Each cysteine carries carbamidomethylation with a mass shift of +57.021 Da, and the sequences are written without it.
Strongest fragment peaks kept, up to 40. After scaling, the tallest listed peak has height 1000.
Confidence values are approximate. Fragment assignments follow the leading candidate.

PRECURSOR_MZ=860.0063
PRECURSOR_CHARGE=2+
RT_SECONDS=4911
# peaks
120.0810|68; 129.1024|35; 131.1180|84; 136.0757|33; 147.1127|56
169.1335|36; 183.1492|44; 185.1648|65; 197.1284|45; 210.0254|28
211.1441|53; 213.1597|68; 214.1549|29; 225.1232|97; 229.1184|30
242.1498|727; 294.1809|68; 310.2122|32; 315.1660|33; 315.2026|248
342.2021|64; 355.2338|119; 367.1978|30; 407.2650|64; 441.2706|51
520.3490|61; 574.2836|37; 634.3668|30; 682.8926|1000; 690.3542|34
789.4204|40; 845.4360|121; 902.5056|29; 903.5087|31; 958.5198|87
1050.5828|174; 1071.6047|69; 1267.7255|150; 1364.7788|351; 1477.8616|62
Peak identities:
y14++ 682.8926
b2 242.1498
y14 1364.7788
y3 315.2026
y13 1267.7255
y9 845.4360
b3 355.2338
b2-NH3 225.1232
y10 958.5198
y11 1071.6047
int. VL 213.1597
int. PPV 294.1809
int. VL-CO 185.1648
int. LPPV 407.2650
y15 1477.8616
int. PPVLL 520.3490
y1 147.1127
int. LP 211.1441
int. PV 197.1284
int. LP-CO 183.1492
y6 574.2836
int. PV-CO 169.1335
y1-H2O 129.1024
int. PVL 310.2122
y13++ 634.3668
a2 214.1549
Best match: LQLPPVLLGTLGSDPAK, confident, 99%
Calculated mass: 1717.9978 Da
Precursor error: +0.1 ppm
Intensity explained: 84%
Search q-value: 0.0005
From protein: Peptidase M20 dimerisation domain-containing protein (PLOB_00001864, A0ABN8Q3K1)
Position in protein: 60-76
Species: Porites lobata
Specificity: one end was not made by the enzyme
Order taken from the database: L1-Q2, P5-V6, G9-L11, G12-D14, P15-A16

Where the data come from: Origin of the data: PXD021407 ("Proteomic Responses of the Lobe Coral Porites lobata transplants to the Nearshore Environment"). The sample analysed here came from Porites lobata. Reciprocal transplant experiment with lobe coral colonies from a polluted nearshore site and a less polluted offshore site, testing whether the populations are locally adapted. Fragments of three colonies per population were back- or cross-transplanted for 30 days (4 origin-by-site treatments) and the coral host proteome was compared. Conditions of this sample: material: coral fragment; extract: host S9 post-mitochondrial protein fraction, tryptic digest. enzyme=trypsin. These are HCD spectra acquired on Q Exactive.